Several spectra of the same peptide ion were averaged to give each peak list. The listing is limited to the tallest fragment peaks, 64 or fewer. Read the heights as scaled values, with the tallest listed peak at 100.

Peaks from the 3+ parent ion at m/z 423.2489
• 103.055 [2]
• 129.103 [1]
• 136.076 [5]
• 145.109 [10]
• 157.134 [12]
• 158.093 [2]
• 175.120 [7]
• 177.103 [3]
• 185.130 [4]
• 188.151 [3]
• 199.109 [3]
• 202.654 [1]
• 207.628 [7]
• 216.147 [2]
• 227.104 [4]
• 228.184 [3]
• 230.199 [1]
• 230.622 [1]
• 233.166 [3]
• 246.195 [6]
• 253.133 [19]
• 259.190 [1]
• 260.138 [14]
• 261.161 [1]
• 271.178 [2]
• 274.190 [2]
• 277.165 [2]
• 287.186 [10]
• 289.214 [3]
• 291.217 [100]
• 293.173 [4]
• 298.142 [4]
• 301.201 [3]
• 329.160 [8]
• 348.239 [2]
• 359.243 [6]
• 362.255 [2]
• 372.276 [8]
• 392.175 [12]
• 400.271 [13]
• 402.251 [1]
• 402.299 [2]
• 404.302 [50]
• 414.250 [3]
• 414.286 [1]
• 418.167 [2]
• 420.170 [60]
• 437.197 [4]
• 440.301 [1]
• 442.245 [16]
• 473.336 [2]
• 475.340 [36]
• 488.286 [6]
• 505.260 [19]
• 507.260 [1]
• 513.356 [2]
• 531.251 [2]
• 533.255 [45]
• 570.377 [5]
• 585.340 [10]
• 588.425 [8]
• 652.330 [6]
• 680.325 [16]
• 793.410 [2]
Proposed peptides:
- [iTRAQ4plex]-DC[Carbamidomethyl]IFLALK[iTRAQ4plex], probability 99%
Mods: an iTRAQ 4-plex tag on the N-terminus, carbamidomethylation on C2 and an iTRAQ 4-plex tag on K8
Intensity explained: 67%
Cleavages seen: 7 of 7
Residues whose order the peaks leave open: none
Labelled peaks: 145.11 intact tag; 157.13 LA-28 internal; 185.13 LA internal; 202.65 y2^2; 233.17 IF-28 internal; 260.14 b1; 261.16 IF internal; 274.19 y1-17; 291.22 y1; 392.18 a2; 404.30 y2; 420.17 b2; 475.34 y3; 505.26 a3; 533.26 b3; 588.43 y4; 652.33 a4; 680.33 b4; 793.41 b5

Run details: Biological source: Plasmodium falciparum. Fragmented by HCD.